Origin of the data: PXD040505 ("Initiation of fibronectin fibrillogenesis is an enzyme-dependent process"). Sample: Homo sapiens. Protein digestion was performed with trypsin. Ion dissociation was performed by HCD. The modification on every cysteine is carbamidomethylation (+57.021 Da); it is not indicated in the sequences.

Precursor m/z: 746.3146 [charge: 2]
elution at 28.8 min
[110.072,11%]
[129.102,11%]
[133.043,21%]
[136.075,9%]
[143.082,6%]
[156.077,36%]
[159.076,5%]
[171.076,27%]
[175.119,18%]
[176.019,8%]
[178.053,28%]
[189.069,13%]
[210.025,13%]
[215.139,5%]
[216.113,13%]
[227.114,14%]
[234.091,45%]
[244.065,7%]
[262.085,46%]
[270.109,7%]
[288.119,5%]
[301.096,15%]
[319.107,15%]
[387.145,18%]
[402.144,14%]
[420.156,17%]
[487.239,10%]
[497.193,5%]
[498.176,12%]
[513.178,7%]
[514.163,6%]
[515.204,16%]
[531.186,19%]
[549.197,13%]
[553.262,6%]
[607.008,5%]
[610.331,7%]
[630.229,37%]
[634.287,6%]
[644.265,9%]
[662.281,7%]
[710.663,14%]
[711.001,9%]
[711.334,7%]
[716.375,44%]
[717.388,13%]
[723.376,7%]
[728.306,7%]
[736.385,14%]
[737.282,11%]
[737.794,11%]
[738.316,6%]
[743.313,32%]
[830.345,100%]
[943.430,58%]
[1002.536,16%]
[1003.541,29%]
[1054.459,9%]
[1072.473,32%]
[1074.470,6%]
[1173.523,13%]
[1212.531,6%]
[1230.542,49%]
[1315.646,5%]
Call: CTGTELSLDQCAH
Estimated confidence: confident, 99%
Not ruled out: none found
Modified residues: only the fixed ones
Molecular formula: C58H94N18O24S2
Error: +1.1 ppm
Intensity explained: 64%
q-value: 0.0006
Observed mass: 1490.615 Da
Peptide ends: one end was not made by the enzyme
Residues whose order the peaks leave open: C1-T2
Labelled peaks: Imm-H = 110.072, a1 = 133.043, y1 = 156.077, int. TG = 159.076, y2 = 227.114, a2 = 234.091, b2 = 262.085, int. GTE-H2O = 270.109, int. GTE = 288.119, b3-H2O = 301.096, b3 = 319.107, y3 = 387.145, b4-H2O = 402.144, b4 = 420.156, y4-H2O = 497.193, y4-NH3 = 498.176, y4 = 515.204, b5-H2O = 531.186, b5 = 549.197, y5 = 630.229, a6 = 634.287, b6-H2O = 644.265, b6 = 662.281, p-NH3^2+ = 737.794, y6 = 743.313, y7 = 830.345, y8 = 943.430, y9-H2O = 1054.459, y9 = 1072.473, y10 = 1173.523, y11-H2O = 1212.531, y11 = 1230.542